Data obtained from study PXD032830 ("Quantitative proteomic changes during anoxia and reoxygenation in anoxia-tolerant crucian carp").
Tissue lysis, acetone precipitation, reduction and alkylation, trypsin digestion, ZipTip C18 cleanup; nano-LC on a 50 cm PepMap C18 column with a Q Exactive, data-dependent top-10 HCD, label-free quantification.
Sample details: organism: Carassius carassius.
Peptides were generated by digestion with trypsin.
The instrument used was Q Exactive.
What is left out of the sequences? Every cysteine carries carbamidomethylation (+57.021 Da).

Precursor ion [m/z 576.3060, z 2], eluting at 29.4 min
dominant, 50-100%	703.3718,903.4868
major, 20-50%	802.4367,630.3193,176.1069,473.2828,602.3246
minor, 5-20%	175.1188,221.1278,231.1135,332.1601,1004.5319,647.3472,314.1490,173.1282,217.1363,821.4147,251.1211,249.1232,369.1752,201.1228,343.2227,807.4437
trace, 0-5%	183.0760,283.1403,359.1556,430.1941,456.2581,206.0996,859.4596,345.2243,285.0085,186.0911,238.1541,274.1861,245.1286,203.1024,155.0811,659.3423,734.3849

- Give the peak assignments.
  175.1188: y1 | 274.1861: y2 | 345.2243: y3 | 473.2828: y4 | 602.3246: y5 | 703.3718: y6 | 802.4367: y7 | 903.4868: y8 | 1004.5319: y9 | 249.1232: b2 | 456.2581: y4-NH3 | 231.1135: b2-H2O | 332.1601: b3-H2O | 221.1278: a2 | 173.1282: int(TV-CO) | 201.1228: int(TV) | 203.1024: int(TT) | 359.1556: int(TEQ) | 430.1941: int(TEQA)

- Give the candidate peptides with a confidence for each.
  FTTVTEQAVR
Probability: 0.99